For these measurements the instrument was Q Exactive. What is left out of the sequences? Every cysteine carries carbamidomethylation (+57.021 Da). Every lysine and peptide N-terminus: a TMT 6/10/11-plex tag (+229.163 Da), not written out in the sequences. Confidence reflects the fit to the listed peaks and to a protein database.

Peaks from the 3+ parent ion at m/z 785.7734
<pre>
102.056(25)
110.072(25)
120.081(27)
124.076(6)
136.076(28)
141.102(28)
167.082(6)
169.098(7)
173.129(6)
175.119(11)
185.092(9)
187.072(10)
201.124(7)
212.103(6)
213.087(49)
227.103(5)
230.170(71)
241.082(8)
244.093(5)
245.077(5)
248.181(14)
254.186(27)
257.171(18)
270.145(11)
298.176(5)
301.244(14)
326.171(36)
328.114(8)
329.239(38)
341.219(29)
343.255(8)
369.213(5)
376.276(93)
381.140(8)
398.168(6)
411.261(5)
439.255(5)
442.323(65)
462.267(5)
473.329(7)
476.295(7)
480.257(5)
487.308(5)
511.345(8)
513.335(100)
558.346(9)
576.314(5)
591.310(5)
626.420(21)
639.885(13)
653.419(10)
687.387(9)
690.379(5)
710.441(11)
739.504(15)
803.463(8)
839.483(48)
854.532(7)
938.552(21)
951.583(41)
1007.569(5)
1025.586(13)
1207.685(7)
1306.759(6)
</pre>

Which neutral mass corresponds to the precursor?
From (m/z − 1.00728) × 3 we get 2354.298 Da.

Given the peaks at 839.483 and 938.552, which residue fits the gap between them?
With a residue mass of 99.068, valine (V) matches the gap of 99.069.

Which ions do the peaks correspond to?
- 376.28: y1 +K
- 513.34: y2 +H
- 257.17: y2++
- 626.42: y3 +I
- 739.50: y4 +L
- 854.53: y5 +D
- 951.58: y6 +P
- 476.30: y6++
- 329.24: b1 +V
- 442.32: b2 +L
- 653.42: b4 +PN
- 710.44: b5 +G
- 839.48: b6 +E
- 938.55: b7 +V
- 1025.59: b8 +S
- 1007.57: b8-H2O
- 1207.69: b10-H3PO4
- 1306.76: b11-H3PO4
- 301.24: a1
- 173.13: internal SL-CO
- 185.09: internal PD-CO
- 187.07: internal GE
- 201.12: internal SL
- 212.10: internal PN
- 213.09: internal PD
- 326.17: internal PDL
- 398.17: internal PNGE
- 439.26: internal PDLI
- 576.31: internal PDLIH
- 102.06: E immonium
- 110.07: H immonium
- 230.17: intact tag

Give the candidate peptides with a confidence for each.
VLPNGEVSLS[Phospho]VPDLIHK
Probability correct: 95%
Could also be: VLPNGEVS[Phospho]LSVPDLIHK 5%
The doubt is over which residue is modified.

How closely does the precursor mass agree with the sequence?
Theoretical m/z 785.7745; mass error -1.4 ppm.

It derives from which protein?
Uncharacterized protein C1orf226 (C1orf226, A1L170), residues 189 to 205.

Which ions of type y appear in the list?
y1, y2, y3, y4, y5 and y6.